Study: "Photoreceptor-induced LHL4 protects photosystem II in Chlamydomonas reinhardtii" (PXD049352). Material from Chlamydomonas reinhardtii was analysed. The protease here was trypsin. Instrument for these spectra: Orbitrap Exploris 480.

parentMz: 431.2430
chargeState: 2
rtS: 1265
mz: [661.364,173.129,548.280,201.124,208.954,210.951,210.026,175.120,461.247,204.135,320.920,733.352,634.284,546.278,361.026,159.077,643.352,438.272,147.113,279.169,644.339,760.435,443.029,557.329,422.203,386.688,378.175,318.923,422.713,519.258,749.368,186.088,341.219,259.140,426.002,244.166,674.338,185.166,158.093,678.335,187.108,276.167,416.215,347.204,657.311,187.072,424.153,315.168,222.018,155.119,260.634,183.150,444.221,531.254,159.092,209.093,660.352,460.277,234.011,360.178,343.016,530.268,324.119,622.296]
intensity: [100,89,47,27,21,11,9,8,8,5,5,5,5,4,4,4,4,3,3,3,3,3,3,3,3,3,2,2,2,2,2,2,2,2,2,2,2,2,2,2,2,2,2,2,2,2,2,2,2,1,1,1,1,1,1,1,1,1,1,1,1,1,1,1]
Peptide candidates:
1) TVISNATR [0.99]
Molecular formula: C35H64N12O13 | Calculated monoisotopic mass: 860.4716 Da | Error: -0.2 ppm | Backbone bonds with an ion: 7 of 7 | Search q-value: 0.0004 | Source protein: prolycopene isomerase (CHLRE_16g651923v5, A0A2K3CSZ6) | Residues: 375-382 | Organism: Chlamydomonas reinhardtii | Neutral mass: 860.471 Da | Residues the ladder does not order: none
Peak assignments: 175.120 = y1 | 276.167 = y2 | 347.204 = y3 | 461.247 = y4 | 548.280 = y5 | 661.364 = y6 | 760.435 = y7 | 201.124 = b2 | 158.093 = y1-NH3 | 259.140 = y2-NH3 | 444.221 = y4-NH3 | 530.268 = y5-H2O | 531.254 = y5-NH3 | 643.352 = y6-H2O | 644.339 = y6-NH3 | 173.129 = a2 | 186.088 = internal NA | 315.168 = internal ISN